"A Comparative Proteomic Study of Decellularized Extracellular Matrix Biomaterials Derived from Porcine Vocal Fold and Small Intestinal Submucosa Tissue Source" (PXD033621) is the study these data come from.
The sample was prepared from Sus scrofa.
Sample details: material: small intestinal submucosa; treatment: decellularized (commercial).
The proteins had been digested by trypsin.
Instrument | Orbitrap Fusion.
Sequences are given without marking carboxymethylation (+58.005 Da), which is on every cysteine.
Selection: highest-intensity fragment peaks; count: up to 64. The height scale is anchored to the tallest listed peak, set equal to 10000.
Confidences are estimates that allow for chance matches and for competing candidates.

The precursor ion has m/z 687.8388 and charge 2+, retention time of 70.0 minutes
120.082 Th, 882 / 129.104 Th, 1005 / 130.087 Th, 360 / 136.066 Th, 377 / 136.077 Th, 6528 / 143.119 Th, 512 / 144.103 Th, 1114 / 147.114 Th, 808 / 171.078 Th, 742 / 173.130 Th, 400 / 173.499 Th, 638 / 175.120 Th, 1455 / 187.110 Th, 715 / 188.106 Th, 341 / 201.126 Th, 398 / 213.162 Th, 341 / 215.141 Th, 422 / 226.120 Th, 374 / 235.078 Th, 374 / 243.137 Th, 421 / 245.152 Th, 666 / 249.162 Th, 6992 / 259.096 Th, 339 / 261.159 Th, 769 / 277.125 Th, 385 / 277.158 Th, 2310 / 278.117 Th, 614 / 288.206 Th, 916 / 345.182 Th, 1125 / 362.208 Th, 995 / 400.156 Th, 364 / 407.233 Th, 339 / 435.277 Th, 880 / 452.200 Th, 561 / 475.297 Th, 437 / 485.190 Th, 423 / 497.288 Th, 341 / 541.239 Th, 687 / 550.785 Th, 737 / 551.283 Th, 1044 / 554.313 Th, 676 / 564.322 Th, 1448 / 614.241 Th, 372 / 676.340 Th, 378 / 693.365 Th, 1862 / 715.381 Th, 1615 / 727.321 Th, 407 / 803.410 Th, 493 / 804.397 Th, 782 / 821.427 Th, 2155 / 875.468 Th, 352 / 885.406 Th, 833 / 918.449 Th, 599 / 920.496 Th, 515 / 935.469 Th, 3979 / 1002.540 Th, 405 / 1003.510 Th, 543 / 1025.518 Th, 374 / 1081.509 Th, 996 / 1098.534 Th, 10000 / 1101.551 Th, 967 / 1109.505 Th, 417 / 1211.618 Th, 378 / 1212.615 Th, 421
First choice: YIYNQEEFLR
Chance of being right: 0.99
Theoretical neutral mass: 1373.6616 Da | Matched intensity: 63% | Cleavages seen: 9 of 9 | Residues whose order the peaks leave open: none
Assigned peaks:
120.082,immonium F
136.077,immonium Y
175.120,y1+
249.162,a2+
259.096,internal EE
277.158,b2+
278.117,internal YN
288.206,y2+
435.277,y3+
564.322,y4+
676.340,y5-NH3+
693.365,y5+
803.410,y6-H2O+
804.397,y6-NH3+
821.427,y6+
918.449,y7-NH3+
935.469,y7+
1081.509,y8-NH3+
1098.534,y8+
1211.618,y9+
1212.615,y9+ isotope